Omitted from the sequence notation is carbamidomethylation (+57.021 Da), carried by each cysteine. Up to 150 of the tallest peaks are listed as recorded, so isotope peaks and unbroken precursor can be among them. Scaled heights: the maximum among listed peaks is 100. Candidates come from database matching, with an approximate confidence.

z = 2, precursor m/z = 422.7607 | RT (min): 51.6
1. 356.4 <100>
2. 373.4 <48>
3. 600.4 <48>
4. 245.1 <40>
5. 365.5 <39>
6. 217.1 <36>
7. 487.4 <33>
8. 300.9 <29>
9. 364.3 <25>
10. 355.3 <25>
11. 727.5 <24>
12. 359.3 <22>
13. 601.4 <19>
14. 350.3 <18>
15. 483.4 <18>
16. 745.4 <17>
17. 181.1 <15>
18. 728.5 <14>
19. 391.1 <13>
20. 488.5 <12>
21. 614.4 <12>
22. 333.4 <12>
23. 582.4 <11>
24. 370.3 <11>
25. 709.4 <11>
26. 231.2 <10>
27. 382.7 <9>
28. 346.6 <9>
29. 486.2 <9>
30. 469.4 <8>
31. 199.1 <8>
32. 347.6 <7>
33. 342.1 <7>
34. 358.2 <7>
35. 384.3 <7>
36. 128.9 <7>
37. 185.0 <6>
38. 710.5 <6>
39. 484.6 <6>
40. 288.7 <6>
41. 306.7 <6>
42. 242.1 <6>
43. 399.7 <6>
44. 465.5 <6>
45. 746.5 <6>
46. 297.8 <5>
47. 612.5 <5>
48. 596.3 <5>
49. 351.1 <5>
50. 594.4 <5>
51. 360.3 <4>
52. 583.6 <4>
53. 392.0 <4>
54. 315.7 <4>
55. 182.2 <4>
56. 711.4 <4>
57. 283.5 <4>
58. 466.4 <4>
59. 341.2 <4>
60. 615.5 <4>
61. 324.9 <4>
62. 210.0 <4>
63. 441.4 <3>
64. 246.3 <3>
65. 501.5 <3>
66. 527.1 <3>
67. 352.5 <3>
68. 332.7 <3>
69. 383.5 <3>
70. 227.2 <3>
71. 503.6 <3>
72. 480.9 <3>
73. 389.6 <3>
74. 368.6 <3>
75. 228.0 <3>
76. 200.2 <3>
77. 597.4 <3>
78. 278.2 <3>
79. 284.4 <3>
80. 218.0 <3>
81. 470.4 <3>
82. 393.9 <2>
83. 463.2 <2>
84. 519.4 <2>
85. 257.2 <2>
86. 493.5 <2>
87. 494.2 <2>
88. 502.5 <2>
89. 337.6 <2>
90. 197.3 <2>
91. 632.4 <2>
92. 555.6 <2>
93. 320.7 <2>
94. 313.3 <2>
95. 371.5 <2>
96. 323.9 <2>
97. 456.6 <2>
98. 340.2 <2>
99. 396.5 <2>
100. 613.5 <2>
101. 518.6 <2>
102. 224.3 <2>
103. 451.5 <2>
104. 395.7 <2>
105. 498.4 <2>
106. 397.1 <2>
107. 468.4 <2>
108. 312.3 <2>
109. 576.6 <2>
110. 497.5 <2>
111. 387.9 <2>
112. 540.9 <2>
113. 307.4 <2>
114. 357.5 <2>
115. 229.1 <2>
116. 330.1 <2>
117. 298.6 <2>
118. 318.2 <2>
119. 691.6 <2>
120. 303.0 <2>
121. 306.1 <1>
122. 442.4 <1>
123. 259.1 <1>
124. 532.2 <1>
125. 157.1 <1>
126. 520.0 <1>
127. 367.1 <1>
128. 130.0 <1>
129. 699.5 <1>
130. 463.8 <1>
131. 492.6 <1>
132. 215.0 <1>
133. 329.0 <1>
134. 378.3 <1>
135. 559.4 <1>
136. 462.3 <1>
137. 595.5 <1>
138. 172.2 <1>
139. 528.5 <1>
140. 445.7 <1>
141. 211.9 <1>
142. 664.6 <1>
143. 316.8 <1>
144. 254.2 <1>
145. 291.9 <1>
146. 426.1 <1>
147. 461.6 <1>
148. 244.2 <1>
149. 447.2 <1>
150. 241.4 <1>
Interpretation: DELKKLV (confident, 99%)
Mods: none
Molecular formula: C38H69N9O12
Share of listed intensity explained: 51%
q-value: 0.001
Source protein: Threonine synthase (thrc, Q42598)
Position in protein: 75-81
Order not shown by the fragments: none
Peak identities: a2 (217.1); b2-H2O (227.2); y2 (231.2); b2 (245.1); y5++ (300.9); y6-H2O++ (356.4); b3 (358.2); y3 (359.3); y3 isotope (360.3); b6++ (364.3); y6++ (365.5); b4 (486.2); y4 (487.4); y4 isotope (488.5); y5-H2O (582.4); y5-H2O isotope (583.6); b5-H2O (596.3); y5 (600.4); y5 isotope (601.4); b5 (614.4); b5 isotope (615.5); b6-H2O (709.4); b6 (727.5); b6 isotope (728.5)

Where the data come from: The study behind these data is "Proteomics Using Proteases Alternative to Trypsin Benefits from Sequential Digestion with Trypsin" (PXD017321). Source species: Schizosaccharomyces pombe OY26. Conditions of this sample: strain: oy26; material: whole cell lysate; extract: in-gel digest with AspN. Cleavage enzyme: Asp-N. The measurements used LTQ Orbitrap Elite as the mass spectrometer and CID for fragmentation. Fragment m/z values are accurate only to about 0.5.